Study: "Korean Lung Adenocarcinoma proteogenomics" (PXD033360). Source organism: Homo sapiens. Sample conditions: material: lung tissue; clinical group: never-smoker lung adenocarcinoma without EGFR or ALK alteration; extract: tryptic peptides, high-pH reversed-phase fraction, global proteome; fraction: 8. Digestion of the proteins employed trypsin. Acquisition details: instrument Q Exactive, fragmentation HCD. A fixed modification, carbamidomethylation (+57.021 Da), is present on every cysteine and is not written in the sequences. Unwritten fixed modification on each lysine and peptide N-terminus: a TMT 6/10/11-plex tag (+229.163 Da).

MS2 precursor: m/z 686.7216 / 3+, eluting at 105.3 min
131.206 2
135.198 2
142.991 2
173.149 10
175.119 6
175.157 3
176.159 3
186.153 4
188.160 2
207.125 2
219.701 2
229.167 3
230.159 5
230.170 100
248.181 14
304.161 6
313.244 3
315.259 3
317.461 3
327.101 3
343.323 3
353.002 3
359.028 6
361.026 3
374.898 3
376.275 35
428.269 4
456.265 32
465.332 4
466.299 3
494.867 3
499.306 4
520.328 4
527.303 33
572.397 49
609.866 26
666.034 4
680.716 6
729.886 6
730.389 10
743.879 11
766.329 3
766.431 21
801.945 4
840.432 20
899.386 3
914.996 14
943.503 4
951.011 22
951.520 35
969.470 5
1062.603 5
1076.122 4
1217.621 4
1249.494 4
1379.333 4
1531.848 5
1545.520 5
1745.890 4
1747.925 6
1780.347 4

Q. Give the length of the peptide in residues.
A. The peptide is 12 residues long.

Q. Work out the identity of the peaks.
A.
mz,ion
230.170,tag ion
572.397,y3
376.275,y1
527.303,b3
456.265,b2
609.866,y6++
766.431,y9++
840.432,b6
743.879,b9++
680.716,prec-H2O+++
969.470,b7
1531.848,y9
428.269,a2
801.945,y10++
465.332,y4++
499.306,a3

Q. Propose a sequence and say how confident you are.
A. PEAPTDECKPVK
Confidence: 99%

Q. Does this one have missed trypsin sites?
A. No site was missed.

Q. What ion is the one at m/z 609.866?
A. Ion: y6++. m/z: 609.866. Corresponds to the last 6 residues (ECKPVK), charge 2+.

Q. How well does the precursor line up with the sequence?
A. The deviation from the calculated m/z of 686.7218 is -0.3 ppm.

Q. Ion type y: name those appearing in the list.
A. y1, y3, y4, y6, y9 and y10.